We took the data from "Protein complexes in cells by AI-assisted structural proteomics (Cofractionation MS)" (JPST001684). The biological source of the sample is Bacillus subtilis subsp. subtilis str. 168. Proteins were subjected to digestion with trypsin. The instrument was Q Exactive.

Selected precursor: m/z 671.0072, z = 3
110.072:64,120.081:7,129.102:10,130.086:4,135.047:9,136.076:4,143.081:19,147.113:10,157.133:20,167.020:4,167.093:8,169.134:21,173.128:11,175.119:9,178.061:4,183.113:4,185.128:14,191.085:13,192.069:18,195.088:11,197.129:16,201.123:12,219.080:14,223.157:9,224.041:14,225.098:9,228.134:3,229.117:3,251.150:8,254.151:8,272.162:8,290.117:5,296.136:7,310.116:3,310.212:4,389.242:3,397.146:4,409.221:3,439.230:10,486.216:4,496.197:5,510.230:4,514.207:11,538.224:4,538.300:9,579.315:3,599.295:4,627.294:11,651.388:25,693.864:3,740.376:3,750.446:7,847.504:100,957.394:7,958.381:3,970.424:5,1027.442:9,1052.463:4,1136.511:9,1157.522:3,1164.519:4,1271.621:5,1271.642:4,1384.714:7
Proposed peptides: {"SMASHILN(deam)DGHPVLVYTR": "95%"}
PTMs: deamidation on N8 | Precursor mass error: +0.2 ppm | Matched intensity: 68% | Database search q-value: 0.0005 | Protein's organism: Bacillus subtilis | Neutral mass: 2010.000 Da | Stretches of unproven order: S1-M2, S4-H5, N8-D9, Y16-T17
Assignments:
- Imm-H, 110.072
- Imm-Y, 136.076
- internal GH-CO, 167.093
- internal PV-CO, 169.134
- y1, 175.119
- a2, 191.085
- internal GH, 195.088
- internal PV, 197.129
- internal LN(deam)-CO, 201.123
- b2, 219.080
- internal HI-CO, 223.157
- internal SH, 225.098
- internal LN(deam), 229.117
- internal HI, 251.150
- b3, 290.117
- internal ASH, 296.136
- internal DGH, 310.116
- internal PVL, 310.212
- internal ASHI, 409.221
- y3, 439.230
- a5, 486.216
- b5-H2O, 496.197
- b5, 514.207
- y4, 538.300
- a6, 599.295
- b6, 627.294
- y5, 651.388
- b7, 740.376
- y6, 750.446
- y7, 847.504
- b9, 970.424
- b10, 1027.442
- a11, 1136.511
- b11, 1164.519
- y11, 1271.642
- y12, 1384.714